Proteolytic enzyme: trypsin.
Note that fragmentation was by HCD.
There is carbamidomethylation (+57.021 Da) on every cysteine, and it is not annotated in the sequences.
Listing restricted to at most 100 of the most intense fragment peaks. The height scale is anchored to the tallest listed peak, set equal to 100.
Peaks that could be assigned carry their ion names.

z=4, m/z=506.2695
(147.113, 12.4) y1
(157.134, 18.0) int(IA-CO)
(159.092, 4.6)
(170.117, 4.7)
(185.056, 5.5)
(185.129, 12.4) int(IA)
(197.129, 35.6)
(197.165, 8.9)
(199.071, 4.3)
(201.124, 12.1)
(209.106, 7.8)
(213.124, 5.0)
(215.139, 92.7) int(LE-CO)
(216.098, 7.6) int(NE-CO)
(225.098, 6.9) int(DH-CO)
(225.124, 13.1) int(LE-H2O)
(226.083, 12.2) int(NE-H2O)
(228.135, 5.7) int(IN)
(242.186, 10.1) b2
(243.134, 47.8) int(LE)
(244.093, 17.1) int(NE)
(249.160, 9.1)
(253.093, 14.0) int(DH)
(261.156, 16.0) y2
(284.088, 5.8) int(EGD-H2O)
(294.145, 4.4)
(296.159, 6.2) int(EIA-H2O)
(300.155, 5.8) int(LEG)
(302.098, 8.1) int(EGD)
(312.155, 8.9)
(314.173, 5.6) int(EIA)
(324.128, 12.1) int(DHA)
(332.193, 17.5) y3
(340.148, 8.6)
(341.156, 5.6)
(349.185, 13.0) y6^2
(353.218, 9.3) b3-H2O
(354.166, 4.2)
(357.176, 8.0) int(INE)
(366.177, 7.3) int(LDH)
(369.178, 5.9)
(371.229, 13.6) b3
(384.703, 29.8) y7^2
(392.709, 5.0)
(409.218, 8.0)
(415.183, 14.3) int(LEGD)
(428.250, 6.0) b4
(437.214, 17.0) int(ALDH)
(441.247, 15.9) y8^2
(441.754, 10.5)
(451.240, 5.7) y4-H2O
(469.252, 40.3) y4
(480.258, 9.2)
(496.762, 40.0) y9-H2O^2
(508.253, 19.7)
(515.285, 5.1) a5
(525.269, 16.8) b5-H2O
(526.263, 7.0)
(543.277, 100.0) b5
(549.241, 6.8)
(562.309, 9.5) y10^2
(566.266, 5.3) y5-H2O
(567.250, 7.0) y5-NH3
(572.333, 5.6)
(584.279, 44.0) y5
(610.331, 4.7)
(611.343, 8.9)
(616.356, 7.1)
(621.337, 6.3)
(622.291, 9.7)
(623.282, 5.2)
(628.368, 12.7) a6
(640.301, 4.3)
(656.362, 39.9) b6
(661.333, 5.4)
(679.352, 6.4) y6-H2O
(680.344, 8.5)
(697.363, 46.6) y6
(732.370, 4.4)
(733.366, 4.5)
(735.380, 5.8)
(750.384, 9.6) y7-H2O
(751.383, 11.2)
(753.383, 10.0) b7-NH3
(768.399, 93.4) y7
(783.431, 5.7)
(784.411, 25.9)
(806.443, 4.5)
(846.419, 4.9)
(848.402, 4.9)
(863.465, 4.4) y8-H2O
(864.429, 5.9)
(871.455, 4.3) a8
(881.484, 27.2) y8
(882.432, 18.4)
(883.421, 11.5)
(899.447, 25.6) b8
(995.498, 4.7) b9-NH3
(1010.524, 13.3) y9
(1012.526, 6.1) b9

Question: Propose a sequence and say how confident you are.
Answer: KLEGDINELEIALDHANK
How sure: almost certain
Also possible: none found

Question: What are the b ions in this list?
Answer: b2, b3, b4, b5, b6, b8 and b9.

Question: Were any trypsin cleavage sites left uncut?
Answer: Yes: after K1 (1 in all).

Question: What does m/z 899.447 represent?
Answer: The peak at m/z 899.447 is assigned to b8, which represents the first 8 residues (KLEGDINE), charge 1+.